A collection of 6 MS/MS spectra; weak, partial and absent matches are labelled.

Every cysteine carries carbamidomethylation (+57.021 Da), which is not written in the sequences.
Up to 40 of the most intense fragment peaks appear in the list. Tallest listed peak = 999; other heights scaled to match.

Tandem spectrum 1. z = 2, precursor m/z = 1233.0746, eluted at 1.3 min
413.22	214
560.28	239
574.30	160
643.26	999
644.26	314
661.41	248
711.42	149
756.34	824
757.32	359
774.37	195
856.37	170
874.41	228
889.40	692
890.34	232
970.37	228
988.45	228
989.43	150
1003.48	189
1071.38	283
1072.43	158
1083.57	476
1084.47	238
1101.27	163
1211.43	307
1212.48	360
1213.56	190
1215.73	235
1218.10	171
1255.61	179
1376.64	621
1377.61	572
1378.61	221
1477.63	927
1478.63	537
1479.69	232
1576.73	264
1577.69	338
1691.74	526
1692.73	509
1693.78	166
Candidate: (+26.02)-AGEEFTIDVTFPEEYHAENLK
Chance of being right: 80%
Neutral mass: 2464.135 Da
Assignments: 413.22 is b(4), 560.28 is b(5), 574.30 is y(5), 643.26 is b(6)-18, 644.26 is b(6)-18+i, 661.41 is b(6), 711.42 is y(6), 756.34 is b(7)-18, 757.32 is b(7)-18+i, 774.37 is b(7), 856.37 is y(7)-18, 874.41 is y(7), 889.40 is b(8), 890.34 is b(8)+i, 970.37 is b(9)-18, 988.45 is b(9), 989.43 is b(9)+i, 1003.48 is y(8), 1376.64 is y(11), 1377.61 is y(11)+i, 1477.63 is y(12), 1478.63 is y(12)+i, 1576.73 is y(13), 1691.74 is y(14), 1692.73 is y(14)+i

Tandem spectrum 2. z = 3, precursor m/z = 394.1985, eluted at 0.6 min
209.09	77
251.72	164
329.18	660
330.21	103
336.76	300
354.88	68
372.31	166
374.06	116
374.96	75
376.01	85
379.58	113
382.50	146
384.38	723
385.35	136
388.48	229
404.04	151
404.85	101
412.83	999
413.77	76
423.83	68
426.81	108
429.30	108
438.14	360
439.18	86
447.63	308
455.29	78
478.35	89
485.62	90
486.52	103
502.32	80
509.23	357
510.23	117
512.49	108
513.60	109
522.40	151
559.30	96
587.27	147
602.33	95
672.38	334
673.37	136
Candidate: HADNALT(-18.01)FGPR
Chance of being right: 85%
Monoisotopic mass: 1179.5785 Da; Matched intensity: 44%; Neutral mass: 1179.574 Da
Assignments: 209.09 is b(2), 329.18 is y(3), 336.76 is y(6)^2, 372.31 is y(7)^2, 388.48 is precursor-18^3, 426.81 is b(8)^2, 429.30 is y(8)^2, 438.14 is b(4), 439.18 is b(4)+i, 455.29 is b(9)^2, 509.23 is b(5), 510.23 is b(5)+i, 522.40 is y(10)^2, 559.30 is y(5), 672.38 is y(6), 673.37 is y(6)+i

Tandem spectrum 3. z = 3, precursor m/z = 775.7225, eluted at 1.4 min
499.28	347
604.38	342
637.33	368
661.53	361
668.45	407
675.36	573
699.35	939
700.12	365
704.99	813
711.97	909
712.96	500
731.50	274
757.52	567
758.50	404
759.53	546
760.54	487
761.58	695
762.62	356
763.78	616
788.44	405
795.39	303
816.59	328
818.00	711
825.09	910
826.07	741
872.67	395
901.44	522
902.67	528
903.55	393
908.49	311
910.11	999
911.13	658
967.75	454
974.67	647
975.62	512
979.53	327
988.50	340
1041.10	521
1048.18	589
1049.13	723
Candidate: DLFEGLLISDVEGHPSP(+15.99)GVAEK
Chance of being right: 35%
Neutral mass: 2324.146 Da
Assignments: 675.36 is b(6), 731.50 is y(21)-18^3, 763.78 is b(14)^2, 788.44 is b(7), 901.44 is b(8), 988.50 is b(9), 1049.13 is y(20)^2

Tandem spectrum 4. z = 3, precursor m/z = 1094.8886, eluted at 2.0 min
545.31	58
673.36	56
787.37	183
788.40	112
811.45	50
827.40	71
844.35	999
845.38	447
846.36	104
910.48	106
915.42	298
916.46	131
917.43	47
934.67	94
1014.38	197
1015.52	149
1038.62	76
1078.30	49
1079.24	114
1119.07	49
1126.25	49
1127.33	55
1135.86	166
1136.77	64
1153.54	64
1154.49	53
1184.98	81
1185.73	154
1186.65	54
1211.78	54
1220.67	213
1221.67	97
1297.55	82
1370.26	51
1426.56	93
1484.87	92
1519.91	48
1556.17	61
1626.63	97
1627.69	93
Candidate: LLDIVQEVQN(+0.98)GSESISTAAAQIVAGNQDLAAR
Chance of being right: 80%
Neutral mass: 3281.644 Da
Assignments: 545.31 is y(5), 673.36 is y(6), 787.37 is y(7), 788.40 is y(7)+i, 811.45 is b(7), 827.40 is y(8)-17, 844.35 is y(8), 845.38 is y(8)+i, 910.48 is b(8), 915.42 is y(9), 916.46 is y(9)+i, 934.67 is b(18)-18^2, 1014.38 is y(10) or b(20)^2, 1038.62 is b(9), 1126.25 is b(22)-18^2, 1153.54 is b(10), 1154.49 is b(10)+i, 1184.98 is b(23)^2, 1297.55 is b(12), 1426.56 is b(13), 1626.63 is b(15), 1627.69 is b(15)+i

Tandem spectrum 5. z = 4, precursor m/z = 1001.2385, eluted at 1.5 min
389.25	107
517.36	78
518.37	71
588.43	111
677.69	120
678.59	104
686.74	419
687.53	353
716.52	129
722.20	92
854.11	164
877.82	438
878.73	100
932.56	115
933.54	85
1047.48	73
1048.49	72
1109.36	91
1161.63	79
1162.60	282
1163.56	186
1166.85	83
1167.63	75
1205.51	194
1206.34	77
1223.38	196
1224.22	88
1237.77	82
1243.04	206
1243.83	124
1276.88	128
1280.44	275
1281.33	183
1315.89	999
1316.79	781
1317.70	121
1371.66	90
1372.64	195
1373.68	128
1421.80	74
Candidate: FQAANLQVHNIYAEYVHFADLNAPLN(+0.98)DSEQAQLTR
Chance of being right: 20%
Other contenders: FQAANLQVHNLYAEYVHFADLNAPLN(+0.98)DSEQAQLTR, 20%; FQAANLQVHN(+0.98)IYAEYVHFADLNAPLNDSEQAQLTR, 10%; FQAAN(+0.98)LQVHNIYAEYVHFADLNAPLNDSEQAQLTR, 10%
Neutral mass: 4000.925 Da
Assignments (best match): 389.25 is y(3), 517.36 is y(4), 588.43 is y(5), 686.74 is y(12)^2, 716.52 is y(6), 854.11 is b(22)^3, 877.82 is b(23)^3, 932.56 is y(8), 933.54 is y(8)+i, 1047.48 is y(9), 1109.36 is b(19)^2, 1162.60 is y(10), 1163.56 is y(10)+i, 1166.85 is b(20)^2, 1205.51 is b(32)^3, 1223.38 is b(21)^2, 1243.04 is y(33)^3 or b(33)^3, 1276.88 is b(34)^3, 1280.44 is b(22)^2, 1315.89 is b(23)^2, 1372.64 is y(12), 1373.68 is y(12)+i

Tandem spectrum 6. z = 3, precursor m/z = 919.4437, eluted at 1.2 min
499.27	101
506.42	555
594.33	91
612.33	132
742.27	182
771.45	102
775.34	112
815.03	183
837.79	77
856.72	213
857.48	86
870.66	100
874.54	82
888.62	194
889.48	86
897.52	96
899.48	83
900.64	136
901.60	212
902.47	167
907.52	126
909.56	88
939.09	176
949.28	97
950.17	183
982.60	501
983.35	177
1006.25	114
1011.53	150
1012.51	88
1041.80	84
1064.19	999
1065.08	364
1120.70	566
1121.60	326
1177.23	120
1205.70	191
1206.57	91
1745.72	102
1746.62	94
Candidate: TSGTGLLYSTFSHYDDIRPGEVGQR
Chance of being right: 90%
Monoisotopic mass: 2755.3202 Da; Matched intensity: 63%; Neutral mass: 2755.309 Da
Assignments: 499.27 is b(6)-18, 506.42 is y(9)^2, 612.33 is b(7)-18, 742.27 is y(7), 771.45 is y(13)^2, 775.34 is b(8)-18, 815.03 is y(14)^2, 837.79 is y(22)^3, 856.72 is y(23)^3, 888.62 is y(15)^2, 939.09 is y(16)^2, 982.60 is y(17)^2, 1011.53 is y(9), 1012.51 is y(9)+i, 1064.19 is y(18)^2, 1120.70 is y(19)^2, 1177.23 is y(20)^2, 1205.70 is y(21)^2, 1745.72 is b(16), 1746.62 is b(16)+i

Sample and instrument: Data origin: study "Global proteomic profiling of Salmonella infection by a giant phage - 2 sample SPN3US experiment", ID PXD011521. Cleavage enzyme: trypsin. Instrument | LTQ Orbitrap Velos. The fragment scans are low resolution (about ±0.5 m/z).